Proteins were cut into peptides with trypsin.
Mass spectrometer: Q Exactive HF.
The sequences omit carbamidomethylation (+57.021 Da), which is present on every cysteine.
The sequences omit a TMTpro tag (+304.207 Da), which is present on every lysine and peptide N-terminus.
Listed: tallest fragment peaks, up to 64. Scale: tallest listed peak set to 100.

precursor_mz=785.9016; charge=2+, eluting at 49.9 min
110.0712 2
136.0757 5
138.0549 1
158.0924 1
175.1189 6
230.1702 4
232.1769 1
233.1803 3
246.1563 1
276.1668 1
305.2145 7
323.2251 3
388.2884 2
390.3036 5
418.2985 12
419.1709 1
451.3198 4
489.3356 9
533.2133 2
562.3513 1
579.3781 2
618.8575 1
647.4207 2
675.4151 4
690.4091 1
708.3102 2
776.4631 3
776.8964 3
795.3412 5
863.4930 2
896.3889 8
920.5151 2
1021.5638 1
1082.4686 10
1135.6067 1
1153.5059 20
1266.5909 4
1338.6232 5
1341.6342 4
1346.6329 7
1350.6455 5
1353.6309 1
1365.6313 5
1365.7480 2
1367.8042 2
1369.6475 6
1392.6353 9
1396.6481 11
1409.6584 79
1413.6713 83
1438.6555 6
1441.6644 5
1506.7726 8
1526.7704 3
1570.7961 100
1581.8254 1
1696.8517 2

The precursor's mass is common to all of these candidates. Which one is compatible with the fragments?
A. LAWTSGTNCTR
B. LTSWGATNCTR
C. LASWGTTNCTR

A - LAWTSGTNCTR.

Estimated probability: 99%
Fragment annotation: [(158.0924, "y1-NH3"), (175.1189, "y1"), (276.1668, "y2"), (305.2145, "tag ion"), (390.3036, "a1"), (418.2985, "b1"), (419.1709, "y3-NH3"), (489.3356, "b2"), (533.2133, "y4-NH3"), (647.4207, "a3"), (675.4151, "b3"), (708.3102, "y6"), (776.4631, "b4"), (776.8964, "prec-H2O++"), (795.3412, "y7"), (863.4930, "b5"), (896.3889, "y8"), (920.5151, "b6"), (1021.5638, "b7"), (1082.4686, "y9"), (1135.6067, "b8"), (1153.5059, "y10"), (1570.7961, "prec")]